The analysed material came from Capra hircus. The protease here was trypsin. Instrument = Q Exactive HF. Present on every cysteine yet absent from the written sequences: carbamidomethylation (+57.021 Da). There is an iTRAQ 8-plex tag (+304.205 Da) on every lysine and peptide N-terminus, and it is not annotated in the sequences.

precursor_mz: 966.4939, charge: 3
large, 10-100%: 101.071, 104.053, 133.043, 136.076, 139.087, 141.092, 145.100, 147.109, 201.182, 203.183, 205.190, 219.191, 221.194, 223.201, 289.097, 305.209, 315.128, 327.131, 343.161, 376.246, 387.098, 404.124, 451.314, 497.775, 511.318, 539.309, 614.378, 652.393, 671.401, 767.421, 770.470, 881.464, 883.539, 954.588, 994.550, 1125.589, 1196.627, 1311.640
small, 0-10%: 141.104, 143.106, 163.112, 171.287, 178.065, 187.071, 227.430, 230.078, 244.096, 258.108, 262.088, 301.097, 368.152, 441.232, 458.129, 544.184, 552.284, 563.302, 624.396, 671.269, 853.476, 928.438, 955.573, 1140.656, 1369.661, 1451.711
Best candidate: AYIDNLMADGTCQDAAIVGYK (confidence 99%)
Modified residues: only the fixed ones; Monoisotopic mass: 2896.4560 Da; Mass error: +1.3 ppm; Share of listed intensity explained: 72%; Bonds covered: 16 of 20; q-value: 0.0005; Neutral mass: 2896.460 Da; Peptide ends: one end was not made by the enzyme; Residues the ladder does not order: G10-Q13, D14-A15
Assigned peaks:
881.46	b(5)
994.55	b(6)
376.25	b(1)
671.40	y(3)
770.47	y(4)
451.31	y(1)
539.31	b(2)
652.39	b(3)
767.42	b(4)
1125.59	b(7)
404.12	internal-CQD
133.04	imm C(cam)
1311.64	b(9)
1196.63	b(8)
289.10	internal-CQ
614.38	y(2)
104.05	imm M
511.32	a(2)
954.59	y(6)
305.21	whole tag
883.54	y(5)
136.08	imm Y
315.13	internal-QDA
101.07	imm Q
343.16	internal-IDN
187.07	internal-AD
258.11	internal-DAA
624.40	a(3)
1451.71	b(11)-H2O
1140.66	y(8)
230.08	internal-DN